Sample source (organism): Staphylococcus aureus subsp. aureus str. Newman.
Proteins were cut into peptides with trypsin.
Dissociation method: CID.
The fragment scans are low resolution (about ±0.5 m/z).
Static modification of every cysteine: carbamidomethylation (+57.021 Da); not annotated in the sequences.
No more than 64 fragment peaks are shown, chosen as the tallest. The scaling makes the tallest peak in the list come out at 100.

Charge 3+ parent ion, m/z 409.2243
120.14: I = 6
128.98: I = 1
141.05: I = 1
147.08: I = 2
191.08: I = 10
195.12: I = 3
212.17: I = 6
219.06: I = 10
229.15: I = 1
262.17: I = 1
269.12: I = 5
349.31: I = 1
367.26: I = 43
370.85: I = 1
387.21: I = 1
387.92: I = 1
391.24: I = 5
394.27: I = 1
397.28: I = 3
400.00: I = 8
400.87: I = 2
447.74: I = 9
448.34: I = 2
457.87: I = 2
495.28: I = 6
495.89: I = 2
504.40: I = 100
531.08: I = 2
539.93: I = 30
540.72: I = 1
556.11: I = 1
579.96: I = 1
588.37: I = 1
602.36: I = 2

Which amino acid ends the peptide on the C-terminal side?
K = lysine.

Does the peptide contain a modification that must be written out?
The answer is no.

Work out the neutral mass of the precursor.
1224.651 Da, where the mass equals 3 times (m/z − 1.00728).

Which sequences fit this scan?
FALTQGDKFAK
Estimated probability: 99%
Other contenders: none

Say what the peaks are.
191.08 -> a2+; 219.06 -> b2+; 367.26 -> b7++; 397.28 -> y7++; 447.74 -> y8++; 495.28 -> y9-H2O++; 504.40 -> y9++; 539.93 -> y10++

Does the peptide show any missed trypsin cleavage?
1; cleavage was missed after K8.